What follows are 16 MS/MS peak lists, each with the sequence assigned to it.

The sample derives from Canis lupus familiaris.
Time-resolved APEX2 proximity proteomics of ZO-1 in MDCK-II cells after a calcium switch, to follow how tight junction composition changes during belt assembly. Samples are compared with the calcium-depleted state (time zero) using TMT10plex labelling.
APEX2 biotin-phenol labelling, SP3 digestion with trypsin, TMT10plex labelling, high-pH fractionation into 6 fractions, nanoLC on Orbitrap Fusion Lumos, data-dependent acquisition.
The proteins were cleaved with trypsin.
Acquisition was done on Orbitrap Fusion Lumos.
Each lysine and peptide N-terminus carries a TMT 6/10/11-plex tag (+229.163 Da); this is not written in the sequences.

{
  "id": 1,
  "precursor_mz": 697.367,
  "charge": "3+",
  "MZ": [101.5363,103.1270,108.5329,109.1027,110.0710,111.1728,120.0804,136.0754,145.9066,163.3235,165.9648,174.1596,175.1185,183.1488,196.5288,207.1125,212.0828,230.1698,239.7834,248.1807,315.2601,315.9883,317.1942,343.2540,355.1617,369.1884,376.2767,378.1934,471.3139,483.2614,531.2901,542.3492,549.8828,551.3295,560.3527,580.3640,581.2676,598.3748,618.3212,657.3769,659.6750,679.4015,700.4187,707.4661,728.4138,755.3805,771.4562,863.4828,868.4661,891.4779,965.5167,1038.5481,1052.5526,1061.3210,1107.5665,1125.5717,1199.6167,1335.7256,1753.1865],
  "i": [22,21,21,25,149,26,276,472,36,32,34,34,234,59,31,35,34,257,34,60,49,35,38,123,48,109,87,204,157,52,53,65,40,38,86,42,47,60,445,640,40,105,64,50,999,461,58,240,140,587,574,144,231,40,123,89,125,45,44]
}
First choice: IQADAYFSPIHSQLDR (99%)
Mods: only the fixed ones
Theoretical neutral mass: 2089.0795 Da
Share of listed intensity explained: 84%
Organism: Canis lupus
Peak labels: y1 = 175.1185 | y4 = 531.2901 | y5 = 618.3212 | y6 = 755.3805 | y6 2+ = 378.1934 | y7 = 868.4661 | y8 = 965.5167 | y8 2+ = 483.2614 | y9 = 1052.5526 | y10 = 1199.6167 | b1 = 343.2540 | b2 = 471.3139 | b3 = 542.3492 | b4 = 657.3769 | b5 = 728.4138 | b6 = 891.4779 | b7 = 1038.5481 | b8 = 1125.5717 | b10 = 1335.7256 | y6-H2O 2+ = 369.1884 | b8-H2O = 1107.5665 | a1 = 315.2601 | a5 = 700.4187 | a6 = 863.4828 | H immonium = 110.0710 | F immonium = 120.0804 | Y immonium = 136.0754 | cleaved tag = 230.1698

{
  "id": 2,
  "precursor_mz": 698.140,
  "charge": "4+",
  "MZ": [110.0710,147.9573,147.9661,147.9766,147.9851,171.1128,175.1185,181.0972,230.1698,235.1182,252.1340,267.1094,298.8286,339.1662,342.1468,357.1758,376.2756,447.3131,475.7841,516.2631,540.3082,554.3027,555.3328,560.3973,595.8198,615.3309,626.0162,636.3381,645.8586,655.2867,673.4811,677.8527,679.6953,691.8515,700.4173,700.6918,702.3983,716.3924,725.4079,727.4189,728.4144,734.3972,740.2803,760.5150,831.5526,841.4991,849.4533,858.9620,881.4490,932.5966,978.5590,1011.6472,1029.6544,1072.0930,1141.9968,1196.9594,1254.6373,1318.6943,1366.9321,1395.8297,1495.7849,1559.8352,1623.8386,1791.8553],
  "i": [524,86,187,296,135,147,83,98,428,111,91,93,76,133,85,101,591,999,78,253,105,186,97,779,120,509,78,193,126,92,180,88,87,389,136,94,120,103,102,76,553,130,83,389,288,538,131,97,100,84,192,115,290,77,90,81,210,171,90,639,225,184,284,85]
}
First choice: DGNVLLHEM[+15.9949]QIQHPTASLIAK (99%)
Mods: oxidation on M9
Theoretical neutral mass: 2788.5311 Da
Share of listed intensity explained: 66%
Peak labels: y1 = 376.2756 | y2 = 447.3131 | y3 = 560.3973 | y4 = 673.4811 | y5 = 760.5150 | y6 = 831.5526 | y7 = 932.5966 | y8 = 1029.6544 | b3 = 516.2631 | b4 = 615.3309 | b5 = 728.4144 | b6 = 841.4991 | b7 = 978.5590 | b8 2+ = 554.3027 | b9 = 1254.6373 | b10 2+ = 691.8515 | b11 = 1495.7849 | b12 = 1623.8386 | y8-H2O = 1011.6472 | b10-CH4SO = 1318.6943 | b12-CH4SO = 1559.8352 | a5 = 700.4173 | internal HP = 235.1182 | internal HE = 267.1094 | internal PTAS = 357.1758 | H immonium = 110.0710 | cleaved tag = 230.1698

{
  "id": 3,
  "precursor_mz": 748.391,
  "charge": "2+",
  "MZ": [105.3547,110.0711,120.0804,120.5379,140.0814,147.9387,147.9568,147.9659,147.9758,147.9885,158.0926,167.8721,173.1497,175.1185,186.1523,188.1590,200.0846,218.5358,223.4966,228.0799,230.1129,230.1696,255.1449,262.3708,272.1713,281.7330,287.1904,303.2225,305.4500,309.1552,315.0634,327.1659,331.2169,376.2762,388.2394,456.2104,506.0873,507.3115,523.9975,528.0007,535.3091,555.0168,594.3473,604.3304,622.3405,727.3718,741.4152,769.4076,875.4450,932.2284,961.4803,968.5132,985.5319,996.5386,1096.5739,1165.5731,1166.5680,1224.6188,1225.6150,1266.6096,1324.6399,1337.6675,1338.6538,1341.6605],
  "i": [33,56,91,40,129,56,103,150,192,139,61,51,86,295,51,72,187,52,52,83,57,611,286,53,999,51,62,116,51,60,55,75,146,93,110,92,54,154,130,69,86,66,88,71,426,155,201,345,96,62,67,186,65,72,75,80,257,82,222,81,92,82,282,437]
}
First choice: TGFSFPTQEPR (99%)
Mods: only the fixed ones
Theoretical neutral mass: 1494.7670 Da
Share of listed intensity explained: 52%
Peak labels: y1 = 175.1185 | y2 = 272.1713 | y6 = 727.3718 | y8 = 961.4803 | y10 = 1165.5731 | b1 = 331.2169 | b2 = 388.2394 | b3 = 535.3091 | b4 = 622.3405 | b5 = 769.4076 | b9 = 1224.6188 | y1-NH3 = 158.0926 | y2-NH3 = 255.1449 | b4-H2O = 604.3304 | a1 = 303.2225 | a3 = 507.3115 | a4 = 594.3473 | a5 = 741.4152 | internal PTQ-H2O = 309.1552 | internal PTQ = 327.1659 | internal PTQE = 456.2104 | F immonium = 120.0804 | cleaved tag = 230.1696

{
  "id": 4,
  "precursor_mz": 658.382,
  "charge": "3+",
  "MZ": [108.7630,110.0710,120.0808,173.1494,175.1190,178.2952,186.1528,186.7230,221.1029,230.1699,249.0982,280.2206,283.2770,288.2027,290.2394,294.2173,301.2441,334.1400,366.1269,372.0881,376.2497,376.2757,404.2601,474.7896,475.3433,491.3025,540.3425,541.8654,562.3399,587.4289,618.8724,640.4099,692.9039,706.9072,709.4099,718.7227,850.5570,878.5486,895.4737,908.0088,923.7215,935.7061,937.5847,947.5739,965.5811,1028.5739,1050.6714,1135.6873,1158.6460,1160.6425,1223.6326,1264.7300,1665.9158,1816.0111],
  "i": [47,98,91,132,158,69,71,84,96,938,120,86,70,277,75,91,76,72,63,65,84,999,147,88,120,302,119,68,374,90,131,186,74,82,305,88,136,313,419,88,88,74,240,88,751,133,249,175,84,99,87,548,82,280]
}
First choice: KYGASIGEFADK (99%)
Mods: only the fixed ones
Theoretical neutral mass: 1972.1238 Da
Share of listed intensity explained: 61%
Peak labels: y1 = 376.2757 | y2 = 491.3025 | y3 = 562.3399 | y4 = 709.4099 | y6 = 895.4737 | b1 = 587.4289 | b1 2+ = 294.2173 | b3 2+ = 404.2601 | b4 = 878.5486 | b5 = 965.5811 | b7 = 1135.6873 | b8 = 1264.7300 | b5-H2O = 947.5739 | a4 = 850.5570 | a5 = 937.5847 | internal GEF = 334.1400 | F immonium = 120.0808 | cleaved tag = 230.1699

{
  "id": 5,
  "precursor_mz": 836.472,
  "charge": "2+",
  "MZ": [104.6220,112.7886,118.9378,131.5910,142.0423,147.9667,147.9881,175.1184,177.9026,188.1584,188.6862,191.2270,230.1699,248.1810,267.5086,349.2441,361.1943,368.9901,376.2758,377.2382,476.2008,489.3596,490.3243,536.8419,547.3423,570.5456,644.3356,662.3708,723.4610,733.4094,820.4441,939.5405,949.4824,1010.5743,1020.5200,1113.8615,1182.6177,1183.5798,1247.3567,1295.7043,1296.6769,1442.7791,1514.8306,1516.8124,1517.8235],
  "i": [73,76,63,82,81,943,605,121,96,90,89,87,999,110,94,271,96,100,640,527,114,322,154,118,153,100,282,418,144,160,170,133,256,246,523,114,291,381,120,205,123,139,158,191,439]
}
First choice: FLGDASEAYLK (99%)
Mods: only the fixed ones
Theoretical neutral mass: 1670.9285 Da
Share of listed intensity explained: 57%
Organism: Canis lupus
Peak labels: y1 = 376.2758 | y2 = 489.3596 | y4 = 723.4610 | y6 = 939.5405 | y7 = 1010.5743 | y9 = 1182.6177 | y10 = 1295.7043 | b1 = 377.2382 | b2 = 490.3243 | b3 = 547.3423 | b4 = 662.3708 | b5 = 733.4094 | b6 = 820.4441 | b7 = 949.4824 | b8 = 1020.5200 | b9 = 1183.5798 | b10 = 1296.6769 | a1 = 349.2441 | cleaved tag = 230.1699

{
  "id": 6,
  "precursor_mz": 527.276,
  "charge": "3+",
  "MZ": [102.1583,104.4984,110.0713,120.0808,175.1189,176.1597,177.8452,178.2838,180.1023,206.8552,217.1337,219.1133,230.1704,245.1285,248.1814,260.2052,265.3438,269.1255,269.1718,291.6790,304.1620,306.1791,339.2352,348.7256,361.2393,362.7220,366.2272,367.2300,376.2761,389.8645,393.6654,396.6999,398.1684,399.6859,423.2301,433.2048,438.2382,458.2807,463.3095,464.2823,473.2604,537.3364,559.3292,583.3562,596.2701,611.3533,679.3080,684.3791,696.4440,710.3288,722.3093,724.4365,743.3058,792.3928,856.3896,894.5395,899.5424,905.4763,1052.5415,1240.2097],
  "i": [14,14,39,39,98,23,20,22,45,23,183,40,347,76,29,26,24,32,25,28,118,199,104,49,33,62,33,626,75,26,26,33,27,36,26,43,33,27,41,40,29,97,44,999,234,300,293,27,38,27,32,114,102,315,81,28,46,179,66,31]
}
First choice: HPFILM[+15.9949]YEER (99%)
Mods: oxidation on M6
Theoretical neutral mass: 1578.8067 Da
Share of listed intensity explained: 80%
Peak labels: y1 = 175.1189 | y2 = 304.1620 | y3 = 433.2048 | y4 = 596.2701 | y5 = 743.3058 | y6 = 856.3896 | b1 = 367.2300 | b2 = 464.2823 | b3 = 611.3533 | b3 2+ = 306.1791 | b4 = 724.4365 | b4 2+ = 362.7220 | y5-CH4SO = 679.3080 | y6-CH4SO = 792.3928 | y7-CH4SO = 905.4763 | y8-CH4SO = 1052.5415 | a1 = 339.2352 | a3 = 583.3562 | a4 = 696.4440 | internal PF-CO = 217.1337 | internal PF = 245.1285 | H immonium = 110.0713 | F immonium = 120.0808 | cleaved tag = 230.1704

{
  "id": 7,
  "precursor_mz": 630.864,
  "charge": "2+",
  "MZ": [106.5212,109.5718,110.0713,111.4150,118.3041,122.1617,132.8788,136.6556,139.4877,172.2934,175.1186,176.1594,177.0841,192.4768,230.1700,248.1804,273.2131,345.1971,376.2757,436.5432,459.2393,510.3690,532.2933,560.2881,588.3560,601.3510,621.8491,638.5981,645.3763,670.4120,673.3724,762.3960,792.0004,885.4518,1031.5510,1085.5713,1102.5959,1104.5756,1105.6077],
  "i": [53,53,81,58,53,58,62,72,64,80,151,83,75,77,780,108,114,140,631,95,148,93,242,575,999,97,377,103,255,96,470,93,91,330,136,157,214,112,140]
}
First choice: DNTIPDK (90%)
Mods: only the fixed ones
Theoretical neutral mass: 1259.7127 Da
Share of listed intensity explained: 60%
Peak labels: y1 = 376.2757 | y3 = 588.3560 | b1 = 345.1971 | b2 = 459.2393 | b3 = 560.2881 | b4 = 673.3724 | b6 = 885.4518 | a3 = 532.2933 | a4 = 645.3763 | cleaved tag = 230.1700

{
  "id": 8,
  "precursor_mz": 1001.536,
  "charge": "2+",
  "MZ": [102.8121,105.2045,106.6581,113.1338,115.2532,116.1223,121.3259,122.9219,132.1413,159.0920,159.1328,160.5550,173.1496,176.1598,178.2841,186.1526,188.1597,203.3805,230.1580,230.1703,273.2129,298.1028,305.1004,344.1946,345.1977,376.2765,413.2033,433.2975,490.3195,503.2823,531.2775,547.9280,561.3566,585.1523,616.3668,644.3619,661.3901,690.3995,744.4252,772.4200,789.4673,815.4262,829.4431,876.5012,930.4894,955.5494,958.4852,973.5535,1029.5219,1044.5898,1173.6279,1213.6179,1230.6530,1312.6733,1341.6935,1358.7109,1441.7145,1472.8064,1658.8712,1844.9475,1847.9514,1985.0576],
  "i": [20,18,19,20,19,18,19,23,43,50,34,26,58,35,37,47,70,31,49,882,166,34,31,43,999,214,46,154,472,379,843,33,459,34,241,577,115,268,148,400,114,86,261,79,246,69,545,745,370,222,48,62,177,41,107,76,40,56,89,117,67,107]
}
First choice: DWLQGEAPSVEAGGK (99%)
Mods: only the fixed ones
Theoretical neutral mass: 2001.0573 Da
Share of listed intensity explained: 86%
Peak labels: y1 = 376.2765 | y2 = 433.2975 | y3 = 490.3195 | y4 = 561.3566 | y5 = 690.3995 | y6 = 789.4673 | y7 = 876.5012 | y8 = 973.5535 | y9 = 1044.5898 | y10 = 1173.6279 | y11 = 1230.6530 | y12 = 1358.7109 | b1 = 345.1977 | b2 = 531.2775 | b3 = 644.3619 | b4 = 772.4200 | b5 = 829.4431 | b6 = 958.4852 | b7 = 1029.5219 | b9 = 1213.6179 | b10 = 1312.6733 | b11 = 1441.7145 | y8-H2O = 955.5494 | y12-NH3 = 1341.6935 | a2 = 503.2823 | a3 = 616.3668 | a4 = 744.4252 | a6 = 930.4894 | internal PSVE = 413.2033 | W immonium = 159.0920 | cleaved tag = 230.1703

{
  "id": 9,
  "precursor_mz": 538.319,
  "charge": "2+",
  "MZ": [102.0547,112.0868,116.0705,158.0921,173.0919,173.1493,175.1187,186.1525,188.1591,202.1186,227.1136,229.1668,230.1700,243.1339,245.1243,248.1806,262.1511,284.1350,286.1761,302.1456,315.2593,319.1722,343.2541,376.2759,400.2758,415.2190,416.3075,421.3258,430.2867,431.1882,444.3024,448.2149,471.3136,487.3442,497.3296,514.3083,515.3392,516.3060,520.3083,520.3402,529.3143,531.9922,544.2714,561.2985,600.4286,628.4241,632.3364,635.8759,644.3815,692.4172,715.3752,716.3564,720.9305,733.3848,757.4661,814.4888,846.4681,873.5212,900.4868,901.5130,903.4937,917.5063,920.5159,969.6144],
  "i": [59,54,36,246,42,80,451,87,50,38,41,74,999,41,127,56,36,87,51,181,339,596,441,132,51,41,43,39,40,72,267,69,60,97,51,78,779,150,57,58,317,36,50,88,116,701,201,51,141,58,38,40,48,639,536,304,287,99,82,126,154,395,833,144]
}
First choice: LTALEGSR (99%)
Mods: only the fixed ones
Theoretical neutral mass: 1074.6236 Da
Share of listed intensity explained: 71%
Peak labels: y1 = 175.1187 | y2 = 262.1511 | y3 = 319.1722 | y4 = 448.2149 | y5 = 561.2985 | y6 = 632.3364 | y7 = 733.3848 | b1 = 343.2541 | b2 = 444.3024 | b3 = 515.3392 | b4 = 628.4241 | b5 = 757.4661 | b6 = 814.4888 | b7 = 901.5130 | y1-NH3 = 158.0921 | y2-NH3 = 245.1243 | y3-NH3 = 302.1456 | y4-NH3 = 431.1882 | y5-NH3 = 544.2714 | y7-H2O = 715.3752 | y7-NH3 = 716.3564 | b3-H2O = 497.3296 | a1 = 315.2593 | a2 = 416.3075 | a3 = 487.3442 | a4 = 600.4286 | a7 = 873.5212 | precursor-H2O 2+ = 529.3143 | internal TA = 173.0919 | internal LE = 243.1339 | internal TAL = 286.1761 | internal TALE = 415.2190 | E immonium = 102.0547 | R-NH3 immonium = 112.0868 | cleaved tag = 230.1700

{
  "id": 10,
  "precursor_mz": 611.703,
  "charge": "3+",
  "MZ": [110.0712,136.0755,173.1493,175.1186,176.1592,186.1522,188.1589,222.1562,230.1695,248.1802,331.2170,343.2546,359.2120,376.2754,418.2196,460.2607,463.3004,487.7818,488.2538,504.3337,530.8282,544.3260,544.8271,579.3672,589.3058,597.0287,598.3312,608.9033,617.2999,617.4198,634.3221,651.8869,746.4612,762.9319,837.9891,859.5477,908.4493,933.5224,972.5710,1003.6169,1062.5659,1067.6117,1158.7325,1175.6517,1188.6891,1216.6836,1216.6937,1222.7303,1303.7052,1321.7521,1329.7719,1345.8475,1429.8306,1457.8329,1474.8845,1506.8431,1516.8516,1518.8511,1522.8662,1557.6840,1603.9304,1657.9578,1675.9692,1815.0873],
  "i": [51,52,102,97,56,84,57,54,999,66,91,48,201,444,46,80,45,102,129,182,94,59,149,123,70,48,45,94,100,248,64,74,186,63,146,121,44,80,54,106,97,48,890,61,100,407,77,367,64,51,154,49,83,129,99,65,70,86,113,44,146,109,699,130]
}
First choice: EEEKLELQK (99%)
Mods: only the fixed ones
Theoretical neutral mass: 1832.0864 Da
Share of listed intensity explained: 45%
Organism: Canis lupus
Peak labels: y1 = 376.2754 | y2 = 504.3337 | y3 = 617.4198 | y4 = 746.4612 | y5 = 859.5477 | y6 2+ = 608.9033 | y7 = 1345.8475 | y8 = 1474.8845 | b1 = 359.2120 | b2 = 488.2538 | b3 = 617.2999 | b4 2+ = 487.7818 | b5 2+ = 544.3260 | b6 = 1216.6836 | b7 = 1329.7719 | b8 = 1457.8329 | a1 = 331.2170 | a2 = 460.2607 | a3 = 589.3058 | a6 = 1188.6891 | a8 = 1429.8306 | cleaved tag = 230.1695

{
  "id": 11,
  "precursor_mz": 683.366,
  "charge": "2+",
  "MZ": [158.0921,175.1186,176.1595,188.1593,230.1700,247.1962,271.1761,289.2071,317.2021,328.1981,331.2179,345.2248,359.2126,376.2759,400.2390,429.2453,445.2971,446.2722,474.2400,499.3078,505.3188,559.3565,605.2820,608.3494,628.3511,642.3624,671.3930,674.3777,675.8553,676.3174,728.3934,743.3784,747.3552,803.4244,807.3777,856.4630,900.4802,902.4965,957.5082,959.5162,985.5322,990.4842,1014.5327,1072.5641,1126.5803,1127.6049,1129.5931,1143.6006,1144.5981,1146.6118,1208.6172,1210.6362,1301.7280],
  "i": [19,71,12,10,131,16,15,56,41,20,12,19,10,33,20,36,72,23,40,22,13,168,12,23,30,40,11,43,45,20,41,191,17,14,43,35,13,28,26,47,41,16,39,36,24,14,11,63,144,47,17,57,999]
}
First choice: SM[+15.9949]VEDITGLR (99%)
Mods: oxidation on M2
Theoretical neutral mass: 1364.7173 Da
Share of listed intensity explained: 37%
Organism: Canis lupus
Peak labels: y1 = 175.1186 | y3 = 345.2248 | y4 = 446.2722 | y5 = 559.3565 | y6 = 674.3777 | y7 = 803.4244 | y8 = 902.4965 | b1 = 317.2021 | b5 = 807.3777 | y1-NH3 = 158.0921 | y2-NH3 = 271.1761 | y3-NH3 = 328.1981 | y4-NH3 = 429.2453 | y9-CH4SO = 985.5322 | b2-CH4SO = 400.2390 | b3-CH4SO = 499.3078 | b4-CH4SO = 628.3511 | b5-CH4SO = 743.3784 | b6-CH4SO = 856.4630 | b7-CH4SO = 957.5082 | b8-CH4SO = 1014.5327 | a1 = 289.2071 | cleaved tag = 230.1700

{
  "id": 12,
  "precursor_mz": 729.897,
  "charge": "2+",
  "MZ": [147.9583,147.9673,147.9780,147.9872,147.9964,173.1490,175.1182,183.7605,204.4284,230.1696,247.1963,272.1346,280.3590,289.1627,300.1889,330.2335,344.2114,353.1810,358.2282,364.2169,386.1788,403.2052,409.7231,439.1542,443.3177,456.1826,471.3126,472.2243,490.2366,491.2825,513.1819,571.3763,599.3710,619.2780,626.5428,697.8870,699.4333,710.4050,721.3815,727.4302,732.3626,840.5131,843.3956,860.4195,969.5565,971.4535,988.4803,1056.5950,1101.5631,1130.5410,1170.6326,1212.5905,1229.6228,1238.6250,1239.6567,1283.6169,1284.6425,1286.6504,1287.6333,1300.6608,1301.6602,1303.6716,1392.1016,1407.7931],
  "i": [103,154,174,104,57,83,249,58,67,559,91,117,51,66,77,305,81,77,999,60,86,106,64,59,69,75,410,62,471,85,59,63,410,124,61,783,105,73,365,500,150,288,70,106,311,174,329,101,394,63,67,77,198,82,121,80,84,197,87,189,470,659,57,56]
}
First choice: QIQQLESNNR (99%)
Mods: only the fixed ones
Theoretical neutral mass: 1457.7789 Da
Share of listed intensity explained: 60%
Peak labels: y1 = 175.1182 | y2 = 289.1627 | y3 = 403.2052 | y4 = 490.2366 | y5 = 619.2780 | y6 = 732.3626 | y7 = 860.4195 | y8 = 988.4803 | y9 = 1101.5631 | b1 = 358.2282 | b2 = 471.3126 | b3 = 599.3710 | b4 = 727.4302 | b5 = 840.5131 | b6 = 969.5565 | b7 = 1056.5950 | b8 = 1170.6326 | y2-NH3 = 272.1346 | y3-NH3 = 386.1788 | y4-H2O = 472.2243 | y7-NH3 = 843.3956 | y8-NH3 = 971.4535 | b4-NH3 = 710.4050 | a1 = 330.2335 | a2 = 443.3177 | a3 = 571.3763 | a4 = 699.4333 | precursor-NH3 2+ = 721.3815 | cleaved tag = 230.1696

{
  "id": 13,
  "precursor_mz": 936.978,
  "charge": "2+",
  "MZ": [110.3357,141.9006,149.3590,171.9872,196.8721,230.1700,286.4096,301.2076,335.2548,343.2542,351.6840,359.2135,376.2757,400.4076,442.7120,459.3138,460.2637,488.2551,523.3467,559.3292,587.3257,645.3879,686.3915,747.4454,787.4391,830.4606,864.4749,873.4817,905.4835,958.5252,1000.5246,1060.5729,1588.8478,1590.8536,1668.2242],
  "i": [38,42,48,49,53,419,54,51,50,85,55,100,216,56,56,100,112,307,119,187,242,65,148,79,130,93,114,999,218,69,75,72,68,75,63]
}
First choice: EEVVTM[+15.9949]ETWM[+15.9949]K (99%)
Mods: oxidation on M6 and oxidation on M10
Theoretical neutral mass: 1871.9415 Da
Share of listed intensity explained: 43%
Peak labels: y1 = 376.2757 | b1 = 359.2135 | b2 = 488.2551 | b3 = 587.3257 | b4 = 686.3915 | b5 = 787.4391 | y2-CH4SO = 459.3138 | y3-CH4SO = 645.3879 | a2 = 460.2637 | a3 = 559.3292 | cleaved tag = 230.1700

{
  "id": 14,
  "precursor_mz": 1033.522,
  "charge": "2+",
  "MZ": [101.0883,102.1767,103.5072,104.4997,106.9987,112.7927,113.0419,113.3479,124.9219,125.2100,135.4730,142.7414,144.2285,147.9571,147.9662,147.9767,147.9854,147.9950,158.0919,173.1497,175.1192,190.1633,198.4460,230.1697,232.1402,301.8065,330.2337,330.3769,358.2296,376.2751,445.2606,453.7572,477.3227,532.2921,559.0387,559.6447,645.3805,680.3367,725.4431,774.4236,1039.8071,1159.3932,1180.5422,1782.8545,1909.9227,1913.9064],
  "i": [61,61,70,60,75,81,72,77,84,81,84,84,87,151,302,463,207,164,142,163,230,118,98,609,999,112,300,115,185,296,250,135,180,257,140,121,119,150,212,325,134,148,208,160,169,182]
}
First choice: QSSLELGGGAQEGYLDGR (90%)
Mods: only the fixed ones
Theoretical neutral mass: 2065.0279 Da
Share of listed intensity explained: 42%
Peak labels: y1 = 175.1192 | y2 = 232.1402 | y6 = 680.3367 | b1 = 358.2296 | b2 = 445.2606 | b3 = 532.2921 | b4 = 645.3805 | b5 = 774.4236 | y1-NH3 = 158.0919 | a1 = 330.2337 | cleaved tag = 230.1697

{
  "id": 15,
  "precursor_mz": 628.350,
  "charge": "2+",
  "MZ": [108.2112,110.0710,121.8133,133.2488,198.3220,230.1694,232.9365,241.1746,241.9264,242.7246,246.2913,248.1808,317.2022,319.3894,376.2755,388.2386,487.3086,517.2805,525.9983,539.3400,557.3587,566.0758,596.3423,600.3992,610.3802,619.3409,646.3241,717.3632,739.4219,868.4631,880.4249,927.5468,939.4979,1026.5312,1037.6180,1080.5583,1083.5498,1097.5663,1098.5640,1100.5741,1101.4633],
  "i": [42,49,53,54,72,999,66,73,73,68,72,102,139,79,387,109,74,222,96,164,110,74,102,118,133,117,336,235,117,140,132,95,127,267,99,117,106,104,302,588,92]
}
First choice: SAEEAYK (99%)
Mods: only the fixed ones
Theoretical neutral mass: 1254.6862 Da
Share of listed intensity explained: 52%
Organism: Canis lupus
Peak labels: y1 = 376.2755 | y2 = 539.3400 | y3 = 610.3802 | y4 = 739.4219 | y5 = 868.4631 | y6 = 939.4979 | b1 = 317.2022 | b2 = 388.2386 | b3 = 517.2805 | b4 = 646.3241 | b5 = 717.3632 | b6 = 880.4249 | precursor-H2O 2+ = 619.3409 | cleaved tag = 230.1694

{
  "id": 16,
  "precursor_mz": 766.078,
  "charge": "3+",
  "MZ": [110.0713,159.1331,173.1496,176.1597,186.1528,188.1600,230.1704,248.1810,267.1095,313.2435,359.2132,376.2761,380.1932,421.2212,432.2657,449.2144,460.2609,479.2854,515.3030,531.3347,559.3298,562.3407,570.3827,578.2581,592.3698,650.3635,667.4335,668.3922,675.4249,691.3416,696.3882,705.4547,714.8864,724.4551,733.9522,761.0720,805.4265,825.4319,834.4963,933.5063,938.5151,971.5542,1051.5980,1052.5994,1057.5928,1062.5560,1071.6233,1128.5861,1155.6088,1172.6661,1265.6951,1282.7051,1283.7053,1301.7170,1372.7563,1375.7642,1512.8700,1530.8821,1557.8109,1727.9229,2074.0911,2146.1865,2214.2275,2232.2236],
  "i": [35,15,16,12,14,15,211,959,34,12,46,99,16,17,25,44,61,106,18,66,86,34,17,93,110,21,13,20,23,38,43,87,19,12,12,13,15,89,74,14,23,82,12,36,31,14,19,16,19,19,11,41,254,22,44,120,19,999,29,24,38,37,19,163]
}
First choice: M[+15.9949]EKEEIEEELGEK (90%)
Mods: oxidation on M1
Theoretical neutral mass: 2295.2124 Da
Share of listed intensity explained: 10%
Organism: Canis lupus
Peak labels: y1 = 376.2761 | y3 = 562.3407 | y4 = 675.4249 | y6 = 933.5063 | y7 = 1062.5560 | b5-CH4SO = 1057.5928 | b9-CH4SO = 1557.8109 | b11-CH4SO = 1727.9229 | cleaved tag = 230.1704